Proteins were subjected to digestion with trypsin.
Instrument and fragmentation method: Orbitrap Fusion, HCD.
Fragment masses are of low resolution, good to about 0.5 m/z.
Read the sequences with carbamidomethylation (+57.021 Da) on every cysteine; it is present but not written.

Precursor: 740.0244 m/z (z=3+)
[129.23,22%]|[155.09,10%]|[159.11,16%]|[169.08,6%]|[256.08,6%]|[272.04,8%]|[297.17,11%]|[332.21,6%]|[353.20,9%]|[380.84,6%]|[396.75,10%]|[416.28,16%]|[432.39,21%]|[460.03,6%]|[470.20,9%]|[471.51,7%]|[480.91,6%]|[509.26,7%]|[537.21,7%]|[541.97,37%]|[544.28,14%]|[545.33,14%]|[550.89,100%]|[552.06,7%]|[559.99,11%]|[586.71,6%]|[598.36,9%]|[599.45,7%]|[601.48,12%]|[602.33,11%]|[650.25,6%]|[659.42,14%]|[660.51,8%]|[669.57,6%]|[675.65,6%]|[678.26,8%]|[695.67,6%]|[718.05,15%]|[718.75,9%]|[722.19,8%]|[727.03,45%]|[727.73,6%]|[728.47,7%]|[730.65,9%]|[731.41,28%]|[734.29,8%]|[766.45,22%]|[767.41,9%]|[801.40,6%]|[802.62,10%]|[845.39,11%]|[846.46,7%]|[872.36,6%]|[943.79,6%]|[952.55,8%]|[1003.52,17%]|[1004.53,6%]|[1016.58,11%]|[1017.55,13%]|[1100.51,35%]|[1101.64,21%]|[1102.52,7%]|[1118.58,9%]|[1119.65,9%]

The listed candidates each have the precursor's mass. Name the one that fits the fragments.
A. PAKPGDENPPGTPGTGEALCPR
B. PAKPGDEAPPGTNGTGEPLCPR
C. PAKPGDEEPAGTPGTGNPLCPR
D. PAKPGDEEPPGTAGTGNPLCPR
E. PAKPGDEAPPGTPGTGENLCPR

Answer: E

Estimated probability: 0.99
Identified fragments: y10(2+) or b12-H2O(2+) = 550.89, y14(2+) = 727.03, y10 = 1100.51, b8 = 766.45, y10+i = 1101.64, b9(2+) or y3 = 432.39, y9 = 1003.52, y14-H2O(2+) = 718.05, y5 = 659.42, y4 = 545.33, b11 = 1017.55, y11(2+) = 601.48, y20-H2O(2+) = 1016.58, b3 = 297.17, b12(2+) = 559.99, y7 = 845.39, b12 = 1118.58, b8+i = 767.41, y19-H2O(2+) = 952.55, p-H2O(3+) = 734.29, b11(2+) = 509.26, b2 = 169.08, b10(2+) = 480.91, y9+i = 1004.53